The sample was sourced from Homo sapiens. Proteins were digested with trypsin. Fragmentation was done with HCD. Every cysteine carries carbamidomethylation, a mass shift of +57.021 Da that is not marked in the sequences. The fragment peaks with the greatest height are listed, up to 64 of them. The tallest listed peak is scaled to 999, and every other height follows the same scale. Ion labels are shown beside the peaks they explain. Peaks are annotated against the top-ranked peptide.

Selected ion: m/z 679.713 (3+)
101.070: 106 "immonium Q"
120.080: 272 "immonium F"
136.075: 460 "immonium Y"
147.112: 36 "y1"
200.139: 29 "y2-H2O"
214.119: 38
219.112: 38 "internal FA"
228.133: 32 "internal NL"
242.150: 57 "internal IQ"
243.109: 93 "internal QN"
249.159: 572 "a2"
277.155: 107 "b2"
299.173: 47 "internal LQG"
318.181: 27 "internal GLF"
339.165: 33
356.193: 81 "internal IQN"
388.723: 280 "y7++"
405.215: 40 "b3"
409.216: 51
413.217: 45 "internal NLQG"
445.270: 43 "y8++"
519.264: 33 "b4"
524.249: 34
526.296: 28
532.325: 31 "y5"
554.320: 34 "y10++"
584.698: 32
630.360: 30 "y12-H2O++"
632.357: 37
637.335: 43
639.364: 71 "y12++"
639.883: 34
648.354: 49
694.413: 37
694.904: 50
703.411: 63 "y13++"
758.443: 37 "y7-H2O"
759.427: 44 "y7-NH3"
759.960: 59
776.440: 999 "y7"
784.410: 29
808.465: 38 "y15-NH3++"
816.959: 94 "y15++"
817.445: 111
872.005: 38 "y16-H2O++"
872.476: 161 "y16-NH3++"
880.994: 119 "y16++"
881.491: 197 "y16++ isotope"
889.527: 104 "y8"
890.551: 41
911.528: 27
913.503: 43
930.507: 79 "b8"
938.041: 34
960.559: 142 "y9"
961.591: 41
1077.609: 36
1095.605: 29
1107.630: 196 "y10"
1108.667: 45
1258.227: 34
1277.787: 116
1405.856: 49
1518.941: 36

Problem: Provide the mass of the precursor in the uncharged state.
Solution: It is 2036.117 Da, since (m/z − 1.00728) × 3 gives that value.

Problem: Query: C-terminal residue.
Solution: K, lysine.

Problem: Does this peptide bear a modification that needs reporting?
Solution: None.

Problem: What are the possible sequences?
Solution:
  YIQNLQGLFALPFGRTAK, 99%